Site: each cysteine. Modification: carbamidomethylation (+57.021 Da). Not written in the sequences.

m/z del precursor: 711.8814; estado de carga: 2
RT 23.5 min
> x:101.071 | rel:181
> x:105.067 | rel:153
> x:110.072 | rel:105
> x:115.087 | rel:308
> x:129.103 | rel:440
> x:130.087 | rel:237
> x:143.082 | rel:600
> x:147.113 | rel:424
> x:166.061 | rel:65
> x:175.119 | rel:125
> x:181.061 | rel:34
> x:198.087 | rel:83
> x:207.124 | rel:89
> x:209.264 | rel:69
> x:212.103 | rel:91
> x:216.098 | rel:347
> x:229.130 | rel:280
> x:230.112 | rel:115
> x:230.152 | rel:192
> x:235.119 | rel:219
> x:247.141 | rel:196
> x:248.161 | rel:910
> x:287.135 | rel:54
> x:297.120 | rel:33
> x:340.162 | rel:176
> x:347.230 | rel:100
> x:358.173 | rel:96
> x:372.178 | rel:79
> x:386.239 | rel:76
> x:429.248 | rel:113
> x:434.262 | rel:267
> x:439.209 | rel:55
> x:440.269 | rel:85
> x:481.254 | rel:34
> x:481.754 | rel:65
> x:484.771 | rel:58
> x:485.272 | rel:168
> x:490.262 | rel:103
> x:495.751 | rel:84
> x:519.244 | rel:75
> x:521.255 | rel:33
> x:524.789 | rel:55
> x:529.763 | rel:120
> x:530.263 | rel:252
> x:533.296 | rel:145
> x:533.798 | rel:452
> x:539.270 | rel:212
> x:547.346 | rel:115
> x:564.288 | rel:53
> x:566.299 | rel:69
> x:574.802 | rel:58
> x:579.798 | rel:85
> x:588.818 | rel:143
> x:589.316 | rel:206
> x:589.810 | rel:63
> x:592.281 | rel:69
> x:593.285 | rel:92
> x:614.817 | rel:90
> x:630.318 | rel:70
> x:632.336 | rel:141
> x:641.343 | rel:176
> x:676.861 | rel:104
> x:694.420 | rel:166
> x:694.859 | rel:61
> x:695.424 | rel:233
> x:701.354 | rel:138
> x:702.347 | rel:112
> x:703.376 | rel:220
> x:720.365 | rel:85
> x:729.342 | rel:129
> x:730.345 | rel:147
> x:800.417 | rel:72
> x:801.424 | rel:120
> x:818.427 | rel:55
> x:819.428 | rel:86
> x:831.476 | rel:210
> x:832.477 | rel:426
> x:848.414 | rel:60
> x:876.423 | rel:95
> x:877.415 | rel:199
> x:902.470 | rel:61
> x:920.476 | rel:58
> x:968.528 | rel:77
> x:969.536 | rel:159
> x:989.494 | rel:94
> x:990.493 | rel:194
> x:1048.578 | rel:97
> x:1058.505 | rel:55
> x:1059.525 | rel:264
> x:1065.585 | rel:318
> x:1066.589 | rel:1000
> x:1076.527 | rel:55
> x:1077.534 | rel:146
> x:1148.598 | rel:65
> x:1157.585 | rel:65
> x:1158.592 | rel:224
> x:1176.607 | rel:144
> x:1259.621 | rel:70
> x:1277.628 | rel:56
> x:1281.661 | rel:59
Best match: AASQPHHFLSVTK
Posterior probability: 0.99
PTMs: none | Precursor mass error: +4.7 ppm | Explained intensity: 53% | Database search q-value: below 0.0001 | Order not shown by the fragments: none
Identified fragments: 248.161 (y(2)+), 143.082 (b(2)+), 129.103 (y(1)-H2O+), 147.113 (y(1)+), 216.098 (internal SQ), 1065.585 (y(9)+), 115.087 (a(2)+), 434.262 (y(4)+), 130.087 (y(1)-NH3+), 703.376 (parent-NH3++), 235.119 (internal PH), 831.476 (y(7)+), 589.316 (y(10)-NH3++ 13C), 230.152 (y(2)-H2O+), 101.071 (immonium Q), 340.162 (b(4)-H2O+), 694.420 (y(6)+), 533.296 (y(9)++), 1176.607 (y(10)-NH3+), 588.818 (y(10)-NH3++), 632.336 (y(11)-NH3++), 701.354 (a(7)+), 729.342 (b(7)+), 529.763 (b(10)-H2O++), 547.346 (y(5)+), 230.112 (b(3)+), 110.072 (immonium H), 347.230 (y(3)+), 358.173 (b(4)+), 876.423 (b(8)+), 989.494 (b(9)+), 212.103 (b(3)-H2O+), 207.124 (internal PH-CO), 198.087 (internal SQ-H2O), 372.178 (internal PHH), 968.528 (y(8)+), 519.244 (internal PHHF), 1259.621 (b(12)-NH3+), 630.318 (b(12)-NH3++), 592.281 (b(6)+), 1157.585 (b(11)-H2O+), 848.414 (a(8)+), 484.771 (y(8)++), 524.789 (y(9)-NH3++), 1076.527 (b(10)+), 1058.505 (b(10)-H2O+), 287.135 (internal ASQ), 564.288 (a(6)+)

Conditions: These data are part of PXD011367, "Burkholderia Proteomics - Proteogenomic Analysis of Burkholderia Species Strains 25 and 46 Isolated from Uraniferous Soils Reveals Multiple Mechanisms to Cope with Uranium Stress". The sample is from Burkholderia sp. H5.7(2011). Sample conditions: strain: SRS-46; genome: SAMN08567954; material: cells; treatment: untreated (no uranium); dose: 0 µM uranium; time: 1 day; medium: 4 M medium with 0.04% yeast extract. Protease used: trypsin. Data acquired on Q Exactive.